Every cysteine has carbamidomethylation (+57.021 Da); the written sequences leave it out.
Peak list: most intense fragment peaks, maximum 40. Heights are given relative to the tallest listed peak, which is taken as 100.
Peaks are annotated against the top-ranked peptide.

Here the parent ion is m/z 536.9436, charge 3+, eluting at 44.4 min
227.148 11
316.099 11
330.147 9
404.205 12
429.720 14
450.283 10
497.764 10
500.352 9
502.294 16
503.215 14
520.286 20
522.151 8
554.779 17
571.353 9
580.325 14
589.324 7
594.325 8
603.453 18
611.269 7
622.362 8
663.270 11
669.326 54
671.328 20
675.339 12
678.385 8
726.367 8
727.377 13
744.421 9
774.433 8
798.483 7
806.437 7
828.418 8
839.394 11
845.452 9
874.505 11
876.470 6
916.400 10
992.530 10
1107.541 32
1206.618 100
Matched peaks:
- 450.283: y3+
- 669.326: y11++
- 678.385: y5+
- 806.437: y6+
- 992.530: y8+
- 1107.541: y9+
- 1206.618: y10+
Top hit: SALMVDADQVEKFR
Assignment confidence: 99%
Modifications: none
Elemental formula: C69H113N19O23S
Precursor error: +7.0 ppm
Matched intensity: 38%
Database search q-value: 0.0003
Protein match: Large ribosomal subunit protein bL31c (RPL31, Q9FWS4)
Residues: 97-110

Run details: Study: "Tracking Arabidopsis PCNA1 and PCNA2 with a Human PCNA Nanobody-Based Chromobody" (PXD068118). The biological source of the sample is Arabidopsis thaliana. Sample details: material: flower buds; genotype: pPCNA1-PCNA1-TagRFP expressing; treatment: pull-down with RFP-Trap; extract: formaldehyde cross-linked RFP-Trap immunoprecipitate. The proteins had been digested by trypsin. Spectra were acquired on timsTOF Pro 2.